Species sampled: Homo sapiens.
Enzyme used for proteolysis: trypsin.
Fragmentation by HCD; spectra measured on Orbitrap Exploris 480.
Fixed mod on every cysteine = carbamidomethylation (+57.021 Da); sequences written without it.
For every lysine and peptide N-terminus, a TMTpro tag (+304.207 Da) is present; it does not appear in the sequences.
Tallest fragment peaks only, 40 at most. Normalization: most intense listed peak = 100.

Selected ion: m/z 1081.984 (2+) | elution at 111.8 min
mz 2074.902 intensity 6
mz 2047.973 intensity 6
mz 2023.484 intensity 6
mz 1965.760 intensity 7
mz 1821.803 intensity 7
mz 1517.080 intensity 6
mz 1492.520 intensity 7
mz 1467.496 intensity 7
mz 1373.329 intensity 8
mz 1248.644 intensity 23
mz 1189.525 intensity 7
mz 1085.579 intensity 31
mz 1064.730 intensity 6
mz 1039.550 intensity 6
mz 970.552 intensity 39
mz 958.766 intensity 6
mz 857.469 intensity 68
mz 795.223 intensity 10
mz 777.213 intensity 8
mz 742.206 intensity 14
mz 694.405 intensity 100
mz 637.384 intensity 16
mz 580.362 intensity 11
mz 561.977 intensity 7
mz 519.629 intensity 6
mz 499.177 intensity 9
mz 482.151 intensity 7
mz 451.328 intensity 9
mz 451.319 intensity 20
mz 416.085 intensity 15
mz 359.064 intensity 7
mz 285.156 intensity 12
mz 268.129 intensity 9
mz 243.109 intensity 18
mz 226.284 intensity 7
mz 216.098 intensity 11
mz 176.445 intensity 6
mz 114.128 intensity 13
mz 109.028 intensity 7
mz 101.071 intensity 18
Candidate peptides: {"QS[+79.9663]ENFPT[+79.9663]EEGEK": "35%"}
Observed mass: 2161.953 Da
Fragment matches:
- immonium Q, 101.071
- y_1, 451.319
- y_2, 580.362
- y_3, 637.384